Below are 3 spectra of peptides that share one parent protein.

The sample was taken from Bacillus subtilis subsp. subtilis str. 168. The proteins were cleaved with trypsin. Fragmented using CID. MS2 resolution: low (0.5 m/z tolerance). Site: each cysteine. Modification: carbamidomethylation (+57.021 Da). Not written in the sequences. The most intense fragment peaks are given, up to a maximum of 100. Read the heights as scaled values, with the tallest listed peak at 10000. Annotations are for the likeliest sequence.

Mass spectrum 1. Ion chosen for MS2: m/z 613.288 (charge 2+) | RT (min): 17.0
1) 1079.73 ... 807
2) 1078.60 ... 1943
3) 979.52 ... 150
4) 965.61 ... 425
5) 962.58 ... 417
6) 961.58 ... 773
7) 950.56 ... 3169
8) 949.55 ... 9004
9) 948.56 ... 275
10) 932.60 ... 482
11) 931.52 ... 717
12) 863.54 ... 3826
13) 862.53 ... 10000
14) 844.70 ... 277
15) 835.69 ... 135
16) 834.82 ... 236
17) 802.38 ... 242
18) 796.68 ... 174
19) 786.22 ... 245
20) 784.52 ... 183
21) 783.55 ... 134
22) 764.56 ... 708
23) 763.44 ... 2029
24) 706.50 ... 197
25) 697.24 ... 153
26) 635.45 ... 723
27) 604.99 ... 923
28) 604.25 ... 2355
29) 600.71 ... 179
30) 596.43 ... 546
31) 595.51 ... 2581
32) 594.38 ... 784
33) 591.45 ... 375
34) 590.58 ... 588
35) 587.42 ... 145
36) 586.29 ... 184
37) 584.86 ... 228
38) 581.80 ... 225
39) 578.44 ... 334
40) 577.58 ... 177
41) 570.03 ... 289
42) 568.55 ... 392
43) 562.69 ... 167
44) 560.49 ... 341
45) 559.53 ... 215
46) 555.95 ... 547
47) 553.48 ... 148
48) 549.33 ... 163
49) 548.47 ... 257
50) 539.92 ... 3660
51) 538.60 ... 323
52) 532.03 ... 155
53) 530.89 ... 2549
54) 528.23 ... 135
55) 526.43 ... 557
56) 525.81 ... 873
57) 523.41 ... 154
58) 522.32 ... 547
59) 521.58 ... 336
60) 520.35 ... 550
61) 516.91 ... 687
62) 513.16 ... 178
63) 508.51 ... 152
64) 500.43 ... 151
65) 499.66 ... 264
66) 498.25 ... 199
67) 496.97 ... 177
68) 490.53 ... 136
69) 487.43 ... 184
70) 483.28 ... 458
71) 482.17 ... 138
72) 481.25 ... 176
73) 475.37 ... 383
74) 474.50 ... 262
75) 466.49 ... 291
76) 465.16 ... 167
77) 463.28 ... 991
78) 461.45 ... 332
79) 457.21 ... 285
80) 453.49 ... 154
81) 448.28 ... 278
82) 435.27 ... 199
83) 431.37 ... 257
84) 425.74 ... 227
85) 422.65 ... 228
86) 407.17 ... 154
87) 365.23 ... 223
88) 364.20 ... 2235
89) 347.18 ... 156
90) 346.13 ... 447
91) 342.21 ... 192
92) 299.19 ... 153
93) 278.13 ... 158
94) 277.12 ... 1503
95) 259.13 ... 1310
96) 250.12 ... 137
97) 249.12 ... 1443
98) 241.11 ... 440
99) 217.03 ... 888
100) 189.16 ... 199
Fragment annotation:
277.12	y2
463.28	y4
520.35	b4
635.45	b5
763.44	b6
1078.60	b9
539.92	b9++
530.89	b9-H2O++
249.12	a2
259.13	y2-H2O or b2-H2O
364.20	y3 or b3
862.53	y7 or b7
949.55	y8 or b8
604.25	prec-H2O++
764.56	b6 iso1
1079.73	b9 iso1
Match: YISRDQVSEE
Conf.: 99%

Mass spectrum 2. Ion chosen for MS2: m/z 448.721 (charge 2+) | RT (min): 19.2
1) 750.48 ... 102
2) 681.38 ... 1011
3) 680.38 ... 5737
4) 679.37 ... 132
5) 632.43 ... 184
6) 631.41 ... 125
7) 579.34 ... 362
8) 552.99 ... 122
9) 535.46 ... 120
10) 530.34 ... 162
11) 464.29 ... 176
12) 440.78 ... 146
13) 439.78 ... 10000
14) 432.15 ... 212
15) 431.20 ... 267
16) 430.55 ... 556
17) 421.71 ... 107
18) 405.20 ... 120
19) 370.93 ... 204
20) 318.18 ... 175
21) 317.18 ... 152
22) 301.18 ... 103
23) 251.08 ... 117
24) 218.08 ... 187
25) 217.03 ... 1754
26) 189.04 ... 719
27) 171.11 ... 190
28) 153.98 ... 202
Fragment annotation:
579.34	y5
680.38	y6
217.03	b2
189.04	a2
439.78	prec-H2O++
681.38	y6 iso1
Match: SETDFVAK
Conf.: 99%

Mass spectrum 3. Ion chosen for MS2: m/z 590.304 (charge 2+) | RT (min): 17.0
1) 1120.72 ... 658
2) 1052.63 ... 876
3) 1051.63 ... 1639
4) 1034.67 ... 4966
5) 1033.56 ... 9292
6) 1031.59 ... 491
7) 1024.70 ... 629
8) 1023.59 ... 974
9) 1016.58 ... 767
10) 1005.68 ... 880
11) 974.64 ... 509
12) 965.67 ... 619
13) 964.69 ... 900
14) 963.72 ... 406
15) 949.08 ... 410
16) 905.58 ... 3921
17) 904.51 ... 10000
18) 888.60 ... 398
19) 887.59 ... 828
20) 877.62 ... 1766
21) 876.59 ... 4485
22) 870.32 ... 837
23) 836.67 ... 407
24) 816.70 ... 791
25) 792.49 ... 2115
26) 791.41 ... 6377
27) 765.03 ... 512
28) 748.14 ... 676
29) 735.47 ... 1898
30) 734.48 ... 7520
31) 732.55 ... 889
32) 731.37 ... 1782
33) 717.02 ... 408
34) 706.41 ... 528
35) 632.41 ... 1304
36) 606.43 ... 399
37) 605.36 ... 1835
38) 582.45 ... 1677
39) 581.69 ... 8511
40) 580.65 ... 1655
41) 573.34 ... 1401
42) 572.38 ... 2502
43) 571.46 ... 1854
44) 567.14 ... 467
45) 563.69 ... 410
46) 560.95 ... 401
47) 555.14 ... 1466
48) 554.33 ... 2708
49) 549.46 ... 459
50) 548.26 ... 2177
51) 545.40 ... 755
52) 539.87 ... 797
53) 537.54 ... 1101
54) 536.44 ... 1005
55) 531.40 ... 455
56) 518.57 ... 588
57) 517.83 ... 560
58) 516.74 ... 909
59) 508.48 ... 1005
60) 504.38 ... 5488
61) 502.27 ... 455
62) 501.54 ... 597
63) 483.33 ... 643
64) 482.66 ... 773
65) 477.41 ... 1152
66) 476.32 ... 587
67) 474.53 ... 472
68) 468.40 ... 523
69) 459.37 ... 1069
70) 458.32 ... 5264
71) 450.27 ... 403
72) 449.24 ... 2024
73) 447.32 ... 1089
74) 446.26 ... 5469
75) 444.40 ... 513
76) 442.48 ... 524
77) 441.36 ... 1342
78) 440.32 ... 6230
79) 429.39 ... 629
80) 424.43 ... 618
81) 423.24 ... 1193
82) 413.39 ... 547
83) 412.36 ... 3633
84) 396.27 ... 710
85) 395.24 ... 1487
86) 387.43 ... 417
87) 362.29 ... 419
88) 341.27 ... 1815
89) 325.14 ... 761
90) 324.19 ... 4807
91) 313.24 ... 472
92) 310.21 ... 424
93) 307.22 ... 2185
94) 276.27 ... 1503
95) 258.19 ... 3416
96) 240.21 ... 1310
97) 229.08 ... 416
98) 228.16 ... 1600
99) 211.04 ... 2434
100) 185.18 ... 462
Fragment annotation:
276.27	y2
446.26	y4
632.41	y6
731.37	y7
1023.59	y9
449.24	b3
548.26	b4
605.36	b5
734.48	b6
791.41	b7
904.51	b8
1033.56	b9
258.19	y2-H2O
531.40	b4-NH3
1016.58	b9-NH3
706.41	a6
581.69	prec-H2O++
447.32	y4 iso1
450.27	b3 iso1
549.46	b4 iso1
606.43	b5 iso1
732.55	y7 iso1
735.47	b6 iso1
792.49	b7 iso1
905.58	b8 iso1
1024.70	y9 iso1
1034.67	b9 iso1
Match: RYEVGEGIEK
Conf.: 99%

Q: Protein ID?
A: Elongation factor Ts (tsf, P80700).

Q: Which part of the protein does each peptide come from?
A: SETDFVAK (77-84), YISRDQVSEE (191-200), RYEVGEGIEK (269-278).

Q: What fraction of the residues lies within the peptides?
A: The covered part amounts to 28 of 293 residues (10%).